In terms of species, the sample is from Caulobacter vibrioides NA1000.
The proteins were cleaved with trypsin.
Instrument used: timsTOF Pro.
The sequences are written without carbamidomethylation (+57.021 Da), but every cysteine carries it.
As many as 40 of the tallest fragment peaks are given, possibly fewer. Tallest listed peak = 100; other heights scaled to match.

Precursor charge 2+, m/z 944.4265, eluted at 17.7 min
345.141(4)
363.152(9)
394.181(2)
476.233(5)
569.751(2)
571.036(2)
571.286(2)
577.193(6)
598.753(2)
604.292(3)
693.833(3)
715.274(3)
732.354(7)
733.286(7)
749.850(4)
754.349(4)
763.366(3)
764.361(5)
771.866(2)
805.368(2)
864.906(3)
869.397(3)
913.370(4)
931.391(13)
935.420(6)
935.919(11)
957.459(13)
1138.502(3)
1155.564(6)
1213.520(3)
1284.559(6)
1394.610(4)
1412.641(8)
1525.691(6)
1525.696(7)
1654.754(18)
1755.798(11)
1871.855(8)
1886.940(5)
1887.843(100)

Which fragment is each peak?
363.152 -> y_3 +ETN; 476.233 -> y_4 +I; 604.292 -> y_5 +Q; 732.354 -> y_7 +GA; 957.459 -> y_10 +PGA; 1155.564 -> y_12 +PT; 771.866 -> y_15^2 +CAR; 577.193 -> b_5; 733.286 -> b_6 +R; 931.391 -> b_8 +PT; 1213.520 -> b_12; 1284.559 -> b_13 +A; 1412.641 -> b_14 +Q; 1525.696 -> b_15 +I; 763.366 -> b_15^2; 1654.754 -> b_16 +E; 1755.798 -> b_17 +T; 345.141 -> y_3-18; 715.274 -> b_6-18; 913.370 -> b_8-18; 1138.502 -> b_11-18; 569.751 -> b_11-18^2; 598.753 -> b_12-17^2; 1394.610 -> b_14-18; 754.349 -> b_15-18^2; 869.397 -> b_17-18^2; 935.420 -> p-18^2; 935.919 -> p-17^2; 1887.843 -> p

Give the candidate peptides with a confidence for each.
EDTCARPTPGAGAQIETN
Estimated confidence: confident

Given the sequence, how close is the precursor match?
theoretical_mz=944.4287; error=-2.3 ppm.

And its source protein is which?
TonB-dependent receptor (CCNA_00210, A0A0H3C4Q2), residues 276 to 293.